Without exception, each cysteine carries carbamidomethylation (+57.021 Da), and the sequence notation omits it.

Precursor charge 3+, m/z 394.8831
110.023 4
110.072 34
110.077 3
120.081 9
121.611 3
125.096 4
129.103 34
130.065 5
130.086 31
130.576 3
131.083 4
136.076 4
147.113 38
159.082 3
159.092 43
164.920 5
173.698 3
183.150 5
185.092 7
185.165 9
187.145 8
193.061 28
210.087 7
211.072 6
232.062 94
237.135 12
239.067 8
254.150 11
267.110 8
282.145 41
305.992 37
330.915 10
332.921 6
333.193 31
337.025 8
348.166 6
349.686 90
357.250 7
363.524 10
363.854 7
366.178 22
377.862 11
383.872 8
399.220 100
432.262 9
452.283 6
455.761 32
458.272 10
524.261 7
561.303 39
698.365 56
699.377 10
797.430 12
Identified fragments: 110.072 imm(H) | 129.103 y1-H2O | 130.086 y1-NH3 | 147.113 y1 | 159.092 imm(W) | 237.135 internal VH | 267.110 internal HE | 333.193 y2 | 348.166 internal VHE-H2O | 349.686 y5^2 | 366.178 internal VHE | 399.220 y6^2 | 432.262 y3 | 455.761 y7^2 | 561.303 y4 | 698.365 y5 | 797.430 y6
Sequence: NGTLVHEVWK [0.99]
Modified residues: none
Formula: C54H83N15O15
Calculated mass: 1181.6193 Da
Precursor error: +6.9 ppm
Bond coverage: 7 of 9
Protein: Protein-glutamine gamma-glutamyltransferase E (TGM3, Q08188)
Location: 527-536
Taxon: Homo sapiens
Order taken from the database: N1-T3

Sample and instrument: Taxon: Homo sapiens. Fragmentation by HCD.